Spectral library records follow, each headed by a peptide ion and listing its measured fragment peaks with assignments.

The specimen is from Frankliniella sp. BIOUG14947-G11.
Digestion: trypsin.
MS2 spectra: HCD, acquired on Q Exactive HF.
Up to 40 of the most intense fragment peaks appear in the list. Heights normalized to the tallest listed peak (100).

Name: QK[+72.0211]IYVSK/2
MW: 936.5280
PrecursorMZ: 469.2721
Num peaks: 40
110.071 11
120.081 12
129.102 49 y1-H2O
130.086 38 y1-NH3
136.076 88 imm(Y)
140.143 20
146.092 6
147.113 51 y1
156.102 88
172.096 14
175.118 8
216.134 14 y2-H2O
233.128 8
234.144 96 y2
253.626 10
277.154 14 internal IY
284.160 10
300.998 9
301.015 7
311.171 8 b2-H2O
312.155 98 b2-NH3
329.181 13 b2
333.212 36 y3
375.234 7
387.223 79
424.254 12 b3-H2O
425.239 42 b3-NH3
443.213 7
460.265 100 prec-H2O 2+
496.276 50 y4
556.297 7
587.317 22 b4-H2O
590.350 7
609.360 50 y5
619.330 8
662.382 8
676.387 22
686.386 22 b5-H2O
773.437 46
809.472 9 y6
Confidence: good, 90%

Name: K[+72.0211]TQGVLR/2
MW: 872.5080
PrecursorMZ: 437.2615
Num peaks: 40
110.072 2
129.102 3
136.076 23
140.143 4
156.102 100
170.092 2
173.128 19 a1
175.119 16 y1
207.113 10
210.950 2
235.108 3
256.165 3
271.176 3 y2-NH3
274.176 15 a2
277.674 3
284.160 6 b2-H2O
288.202 11 y2
302.171 12 b2
352.854 3
387.271 4 y3
412.219 3 b3-H2O
416.213 2
417.217 2
419.741 2
421.208 3
428.256 9 prec-H2O 2+
428.751 4 prec-NH3 2+
430.229 3 b3
444.292 27 y4
475.286 5
554.339 5
555.324 10 y5-NH3
572.351 58 y5
638.349 12
655.387 3 y6-H2O
673.398 48 y6
683.383 11
709.386 6
773.422 2
775.429 5
Confidence: good, 90%

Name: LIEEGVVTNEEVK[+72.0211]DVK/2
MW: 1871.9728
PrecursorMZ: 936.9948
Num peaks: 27
114.165 7
120.364 8
128.239 10
199.180 44 a2
227.175 38 b2
243.133 12 internal IE
259.091 10 internal EE
301.005 43
302.586 7
316.114 12 internal EEG
356.216 12 b3
361.208 18 y3
369.177 10
372.176 10 internal IEE
388.711 8
438.958 8
485.258 11 b4
561.323 34 y4
641.350 17 b6
772.680 11
789.436 15 y6
1032.521 24 y8
1133.564 75 y9
1232.636 100 y10
1388.725 36 y12
1517.768 14 y13
1646.804 16 y14
Confidence: good, 90%

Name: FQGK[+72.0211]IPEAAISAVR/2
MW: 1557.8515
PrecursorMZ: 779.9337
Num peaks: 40
113.507 4
120.081 20 imm(F)
129.102 12
130.087 7
136.076 11
144.339 4
156.102 24
165.102 10
175.118 8 y1
241.341 4
250.338 4
251.103 6
258.145 12 internal GK[+72.0211]
276.133 16 b2
279.097 14
300.991 9
301.011 13
333.155 5 b3
350.181 6
369.177 10 internal PEAA
371.228 5 internal GK[+72.0211]I
383.160 4
383.189 6
414.199 4
473.274 4
498.233 8
533.270 21 b4
576.801 8
616.377 6 y6
646.358 6 b5
676.394 6
687.412 6 y7
750.926 11
841.406 9
913.508 100 y9
1026.595 25 y10
1152.591 13
1221.627 4
1283.723 23 y12
1359.675 5
Confidence: good, 90%